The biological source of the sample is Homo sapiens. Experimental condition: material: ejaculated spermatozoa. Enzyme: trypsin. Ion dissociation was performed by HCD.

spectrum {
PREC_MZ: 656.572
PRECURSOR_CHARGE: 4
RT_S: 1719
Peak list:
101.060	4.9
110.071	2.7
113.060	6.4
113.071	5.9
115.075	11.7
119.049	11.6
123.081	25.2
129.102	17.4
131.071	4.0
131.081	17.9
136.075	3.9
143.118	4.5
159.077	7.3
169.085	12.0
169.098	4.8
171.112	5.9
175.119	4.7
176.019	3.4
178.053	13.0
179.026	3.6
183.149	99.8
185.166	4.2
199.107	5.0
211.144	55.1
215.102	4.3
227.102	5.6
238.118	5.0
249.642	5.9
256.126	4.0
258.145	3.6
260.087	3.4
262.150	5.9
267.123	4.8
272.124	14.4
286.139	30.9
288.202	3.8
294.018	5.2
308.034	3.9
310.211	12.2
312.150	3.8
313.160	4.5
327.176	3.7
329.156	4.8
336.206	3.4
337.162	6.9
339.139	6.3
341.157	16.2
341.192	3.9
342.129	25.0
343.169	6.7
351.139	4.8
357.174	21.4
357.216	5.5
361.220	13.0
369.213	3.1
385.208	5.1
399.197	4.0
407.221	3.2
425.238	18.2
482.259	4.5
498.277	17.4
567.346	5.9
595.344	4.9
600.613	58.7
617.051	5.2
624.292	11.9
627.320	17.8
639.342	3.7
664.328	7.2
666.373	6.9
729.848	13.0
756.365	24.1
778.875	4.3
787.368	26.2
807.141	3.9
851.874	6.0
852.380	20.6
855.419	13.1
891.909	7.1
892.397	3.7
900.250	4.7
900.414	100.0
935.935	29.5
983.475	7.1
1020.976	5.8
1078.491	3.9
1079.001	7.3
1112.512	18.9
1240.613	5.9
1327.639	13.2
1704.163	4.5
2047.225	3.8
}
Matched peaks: 175.119 [y1 +R], 262.150 [y2 +S], 361.220 [y3 +V], 498.277 [y4 +H], 249.642 [y4++], 627.320 [y5 +E], 756.365 [y6 +E], 855.419 [y7 +V], 983.475 [y8 +Q], 1112.512 [y9 +E], 1240.613 [y10 +K], 1327.639 [y11 +S], 664.328 [y11++], 729.848 [y12++ +M], 787.368 [y13++ +D], 851.874 [y14++ +E], 900.414 [y15++ +P], 600.613 [y15+++], 935.935 [y16++ +A], 624.292 [y16+++], 1020.976 [y18++ +GL], 1078.491 [y19++ +D], 617.051 [y22++++ +PIV], 159.077 [b2 +GT], 256.126 [b3 +P], 369.213 [b4 +I], 891.909 [y15-NH3++], 238.118 [b3-H2O], 131.081 [a2], 143.118 [GL-CO internal], 169.098 [AP internal], 171.112 [GL internal], 183.149 [PI-CO internal], 199.107 [TP internal], 211.144 [PI internal], 215.102 [VD internal], 227.102 [PE internal], 258.145 [KE internal], 272.124 [VDG internal], 286.139 [DGL internal], 310.211 [PIV internal], 342.129 [PED internal], 357.174 [EQV internal], 385.208 [IVDG internal], 425.238 [PIVD internal], 482.259 [PIVDG internal], 595.344 [PIVDGL internal], 110.071 [immonium H], 1079.001 [y19++ isotope]
Proposed peptide: GTPIVDGLAPEDMSKEQVEEHVSR
Est. probability: 99%
Lower-ranked matches: none
Modified residues: none; Chemical formula: C110H179N31O41S; Calculated monoisotopic mass: 2622.2595 Da; Intensity explained: 73%; Source protein: Dynein regulatory complex subunit 4 (GAS8, O95995); Residues: 14-37; Stretches of unproven order: G1-T2, G7-L8